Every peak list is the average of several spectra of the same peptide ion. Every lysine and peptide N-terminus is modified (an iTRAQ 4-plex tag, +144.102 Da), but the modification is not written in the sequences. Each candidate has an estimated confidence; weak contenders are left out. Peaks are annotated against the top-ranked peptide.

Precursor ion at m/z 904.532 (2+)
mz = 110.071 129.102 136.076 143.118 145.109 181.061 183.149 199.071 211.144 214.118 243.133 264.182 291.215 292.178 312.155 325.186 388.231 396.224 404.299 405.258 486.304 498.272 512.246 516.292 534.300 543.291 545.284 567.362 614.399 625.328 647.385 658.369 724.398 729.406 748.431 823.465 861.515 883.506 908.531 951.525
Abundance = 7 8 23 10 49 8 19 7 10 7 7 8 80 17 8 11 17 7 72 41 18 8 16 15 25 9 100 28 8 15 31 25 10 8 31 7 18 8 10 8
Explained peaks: y1+ = 291.22, y3+ = 534.30, y4+ = 647.39, y5+ = 748.43, y6+ = 861.52, b1+ = 292.18, b2+ = 405.26, y2-NH3+ = 388.23, y3-H2O+ = 516.29, a1+ = 264.18, int(PIN) = 325.19, int(PINA) = 396.22, int(PINAF) = 543.29, tag ion = 145.11
Likeliest peptide: FIPINAFITLENK - confident
Mods: only the fixed ones
Molecular formula: C81[13C]6H138N18[15N]2O21
Explained intensity: 44%
Order not shown by the fragments: P3-F7, E11-N12

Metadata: Species sampled: Plasmodium falciparum. Fragmentation: HCD.